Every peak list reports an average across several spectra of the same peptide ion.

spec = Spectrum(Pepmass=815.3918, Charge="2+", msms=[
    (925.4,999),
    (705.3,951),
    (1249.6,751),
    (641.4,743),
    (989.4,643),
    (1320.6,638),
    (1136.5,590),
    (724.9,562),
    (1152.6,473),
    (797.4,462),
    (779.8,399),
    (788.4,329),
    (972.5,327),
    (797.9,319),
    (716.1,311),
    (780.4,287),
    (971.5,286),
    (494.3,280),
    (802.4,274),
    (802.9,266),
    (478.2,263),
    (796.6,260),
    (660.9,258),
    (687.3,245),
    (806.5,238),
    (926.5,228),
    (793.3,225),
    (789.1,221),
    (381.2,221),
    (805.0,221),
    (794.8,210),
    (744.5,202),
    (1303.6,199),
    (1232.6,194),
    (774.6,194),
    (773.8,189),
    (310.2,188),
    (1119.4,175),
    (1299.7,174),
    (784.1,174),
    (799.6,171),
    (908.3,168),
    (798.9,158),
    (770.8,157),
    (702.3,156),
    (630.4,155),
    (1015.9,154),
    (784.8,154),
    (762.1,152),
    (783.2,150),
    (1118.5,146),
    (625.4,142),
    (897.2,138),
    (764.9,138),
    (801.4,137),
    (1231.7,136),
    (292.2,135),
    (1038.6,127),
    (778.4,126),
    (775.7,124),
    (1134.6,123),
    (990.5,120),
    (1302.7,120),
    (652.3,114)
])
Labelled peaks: 310.2 y2 +QY, 381.2 y3 +A, 494.3 y4 +L, 641.4 y5 +F, 925.4 y8 +NGL, 1038.6 y9 +I, 1152.6 y11 +GG, 1299.7 y12 +M(+15.99), 478.2 b4, 705.3 b7 +GGI, 989.4 b10 +NGL, 1136.5 b11 +F, 1249.6 b12 +L, 1320.6 b13 +A, 292.2 y2-H2O, 687.3 b7-H2O, 801.4 b8-H2O, 802.4 b8-NH3, 971.5 b10-H2O, 1118.5 b11-H2O, 1119.4 b11-NH3, 1232.6 b12-NH3, 1302.7 b13-H2O, 1303.6 b13-NH3, 806.5 precursor-H2O++, 926.5 y8 isotope, 990.5 b10 isotope
Assignment: GC(+57.02)LM(+15.99)GGINGLFLAQY, firm, 99%
Chemical formula: C72H112N18O21S2
Monoisotopic mass: 1628.7691 Da
Cleavages seen: 8 of 14
Protein: Probable ketol-acid reductoisomerase, mitochondrial (ilv5, P78827)
Location: 268-282
Taxon: Schizosaccharomyces pombe
Residues whose order the peaks leave open: G1-L3, N8-L10, Q14-Y15

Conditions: Species sampled: Schizosaccharomyces pombe. The technique used to fragment the peptides was CID. Low-resolution MS/MS; allow 0.5 m/z on fragment masses.